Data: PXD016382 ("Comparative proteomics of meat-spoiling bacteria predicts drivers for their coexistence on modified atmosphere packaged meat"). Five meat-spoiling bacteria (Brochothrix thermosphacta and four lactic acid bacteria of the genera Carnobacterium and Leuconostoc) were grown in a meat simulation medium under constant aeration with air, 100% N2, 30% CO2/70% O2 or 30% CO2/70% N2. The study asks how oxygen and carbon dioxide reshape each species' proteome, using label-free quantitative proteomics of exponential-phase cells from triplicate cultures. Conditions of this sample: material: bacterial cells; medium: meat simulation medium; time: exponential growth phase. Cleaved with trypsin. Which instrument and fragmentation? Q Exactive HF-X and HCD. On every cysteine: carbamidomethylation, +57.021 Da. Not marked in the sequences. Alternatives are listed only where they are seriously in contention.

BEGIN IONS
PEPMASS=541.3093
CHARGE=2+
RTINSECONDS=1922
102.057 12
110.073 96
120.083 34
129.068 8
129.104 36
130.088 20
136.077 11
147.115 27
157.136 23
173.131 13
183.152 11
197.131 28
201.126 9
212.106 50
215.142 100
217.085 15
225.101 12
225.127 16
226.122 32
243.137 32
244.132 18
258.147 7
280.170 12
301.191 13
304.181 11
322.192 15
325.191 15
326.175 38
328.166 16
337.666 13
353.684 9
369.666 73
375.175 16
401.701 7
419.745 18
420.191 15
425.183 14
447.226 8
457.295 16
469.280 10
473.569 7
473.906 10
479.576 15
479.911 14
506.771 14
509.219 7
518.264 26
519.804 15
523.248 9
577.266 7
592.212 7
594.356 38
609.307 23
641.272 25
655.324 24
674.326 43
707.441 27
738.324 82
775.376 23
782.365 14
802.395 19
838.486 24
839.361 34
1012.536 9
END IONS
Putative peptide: [Carbamyl]-TVMLHRPGK (90%)
PTMs: carbamylation on the N-terminus | Calculated monoisotopic mass: 1080.5862 Da | Bonds covered: 7 of 8 | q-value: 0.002 | Precursor neutral mass: 1080.604 Da | Order taken from the database: P7-G8
Annotation:
imm. H: 110.07
y1-H2O: 129.10
y1-NH3: 130.09
y1: 147.12
b2-H2O: 226.12
b2: 244.13
y3: 301.19
b3: 375.18
y7²⁺: 419.75
y4: 457.30
y8²⁺: 469.28
y5: 594.36
y6: 707.44
y7: 838.49